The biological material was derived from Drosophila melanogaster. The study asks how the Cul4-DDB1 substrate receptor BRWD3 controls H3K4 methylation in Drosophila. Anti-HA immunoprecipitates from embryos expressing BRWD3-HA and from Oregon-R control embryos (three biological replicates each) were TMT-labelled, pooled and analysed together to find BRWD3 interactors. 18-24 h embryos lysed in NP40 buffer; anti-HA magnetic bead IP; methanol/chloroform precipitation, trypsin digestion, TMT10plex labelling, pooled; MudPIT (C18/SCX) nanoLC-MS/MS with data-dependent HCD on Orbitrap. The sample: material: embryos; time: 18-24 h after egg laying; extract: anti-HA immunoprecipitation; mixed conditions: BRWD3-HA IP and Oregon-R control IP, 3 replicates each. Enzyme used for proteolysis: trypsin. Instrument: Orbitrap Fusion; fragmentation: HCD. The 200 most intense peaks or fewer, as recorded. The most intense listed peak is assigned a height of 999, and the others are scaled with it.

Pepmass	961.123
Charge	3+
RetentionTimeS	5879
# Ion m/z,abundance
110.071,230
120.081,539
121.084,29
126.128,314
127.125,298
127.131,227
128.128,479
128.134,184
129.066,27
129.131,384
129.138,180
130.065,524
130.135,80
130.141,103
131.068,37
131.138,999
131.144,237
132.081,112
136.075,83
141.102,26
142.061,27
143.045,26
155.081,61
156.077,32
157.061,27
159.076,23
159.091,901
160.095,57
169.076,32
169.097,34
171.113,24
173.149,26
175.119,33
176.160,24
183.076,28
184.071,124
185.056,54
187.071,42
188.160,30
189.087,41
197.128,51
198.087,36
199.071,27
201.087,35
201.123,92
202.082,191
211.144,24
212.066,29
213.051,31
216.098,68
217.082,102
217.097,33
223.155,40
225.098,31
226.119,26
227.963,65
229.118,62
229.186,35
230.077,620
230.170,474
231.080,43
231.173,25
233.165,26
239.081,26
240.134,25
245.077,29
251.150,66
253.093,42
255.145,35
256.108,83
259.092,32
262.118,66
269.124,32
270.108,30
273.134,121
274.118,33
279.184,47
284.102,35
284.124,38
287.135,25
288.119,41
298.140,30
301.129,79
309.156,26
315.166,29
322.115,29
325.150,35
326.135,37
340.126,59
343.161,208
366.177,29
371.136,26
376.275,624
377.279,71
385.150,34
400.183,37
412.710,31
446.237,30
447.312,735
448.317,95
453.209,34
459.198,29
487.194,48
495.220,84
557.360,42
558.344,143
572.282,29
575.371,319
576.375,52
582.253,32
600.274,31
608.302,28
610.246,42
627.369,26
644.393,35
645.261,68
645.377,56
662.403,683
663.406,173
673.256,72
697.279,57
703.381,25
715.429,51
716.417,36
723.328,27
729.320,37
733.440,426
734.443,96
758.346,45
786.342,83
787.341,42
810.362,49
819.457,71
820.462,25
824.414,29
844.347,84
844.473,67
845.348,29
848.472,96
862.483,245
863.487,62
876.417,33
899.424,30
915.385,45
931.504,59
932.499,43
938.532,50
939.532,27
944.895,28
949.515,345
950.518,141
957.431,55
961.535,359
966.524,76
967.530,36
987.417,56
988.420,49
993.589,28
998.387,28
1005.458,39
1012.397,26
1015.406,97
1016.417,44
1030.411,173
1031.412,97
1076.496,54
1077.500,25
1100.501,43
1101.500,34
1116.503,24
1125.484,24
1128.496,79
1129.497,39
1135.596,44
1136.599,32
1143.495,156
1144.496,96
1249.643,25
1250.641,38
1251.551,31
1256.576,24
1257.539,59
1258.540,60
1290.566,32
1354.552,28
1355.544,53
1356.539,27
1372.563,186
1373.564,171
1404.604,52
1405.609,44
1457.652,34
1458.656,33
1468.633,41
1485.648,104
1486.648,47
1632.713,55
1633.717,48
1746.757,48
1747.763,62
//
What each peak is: 376.28 y1, 447.31 y2, 575.37 y3, 662.40 y4, 733.44 y5, 862.48 y6, 949.52 y7, 1135.60 y8, 1249.64 y9, 230.08 b2, 343.16 b3, 400.18 b4, 1015.41 b9, 1128.50 b10, 1257.54 b11, 1372.56 b12, 1485.65 b13, 1632.71 b14, 1746.76 b15, 557.36 y3-H2O, 558.34 y3-NH3, 644.39 y4-H2O, 645.38 y4-NH3, 715.43 y5-H2O, 716.42 y5-NH3, 844.47 y6-H2O, 931.50 y7-H2O, 212.07 b2-H2O, 213.05 b2-NH3, 325.15 b3-H2O, 326.14 b3-NH3, 998.39 b9-NH3, 1354.55 b12-H2O, 1355.54 b12-NH3, 1468.63 b13-NH3, 202.08 a2, 315.17 a3, 987.42 a9, 1100.50 a10, 1457.65 a13, 159.08 AS internal, 171.11 IG internal, 183.08 EA-H2O internal, 187.07 GE internal, 189.09 SE-CO internal, 198.09 SQ-H2O internal, 199.07 SE-H2O internal, 201.09 EA internal, 201.12 DI-CO internal, 216.10 SQ internal, 217.08 SE internal, 223.16 HL-CO internal, 225.10 DH-CO internal, 229.12 DI internal, 245.08 ED internal, 251.15 HL internal, 253.09 DH internal, 256.11 WS-H2O internal, 262.12 FN internal, 269.12 ASQ-H2O internal, 270.11 SEA-H2O internal, 273.13 NW-CO internal, 274.12 WS internal, 287.14 ASQ internal, 288.12 SEA internal, 301.13 NW internal, 322.12 SDH-H2O internal, 340.13 SDH internal, 366.18 DHL internal, 453.21 SDHL internal, 487.19 FSDH internal, 495.22 DHLE internal, 110.07 H immonium, 120.08 F immonium, 159.09 W immonium, 230.17 whole tag, 126.13 reporter ion, 127.13 reporter ion, 127.13 reporter ion, 128.13 reporter ion, 128.13 reporter ion, 129.13 reporter ion, 129.14 reporter ion, 130.14 reporter ion, 130.14 reporter ion, 131.14 reporter ion, 131.14 reporter ion, 121.08 F immonium iso1, 160.10 W immonium iso1, 231.08 b2 iso1, 231.17 whole tag iso1, 377.28 y1 iso1, 448.32 y2 iso1, 576.38 y3 iso1, 663.41 y4 iso1, 734.44 y5 iso1, 863.49 y6 iso1, 932.50 y7-H2O iso1, 950.52 y7 iso1, 988.42 a9 iso1, 1016.42 b9 iso1, 1101.50 a10 iso1, 1129.50 b10 iso1, 1136.60 y8 iso1, 1250.64 y9 iso1, 1258.54 b11 iso1, 1356.54 b12-NH3 iso1, 1373.56 b12 iso1, 1458.66 a13 iso1, 1486.65 b13 iso1, 1633.72 b14 iso1, 1747.76 b15 iso1
Proposed sequence: NDIGEFSDHLEDLFNWSEASQAK(+229.16) (99%)
Mods: a TMT 6/10/11-plex tag on K23
Share of listed intensity explained: 76%
Observed mass: 2880.347 Da
Order taken from the database: N1-D2, E5-H9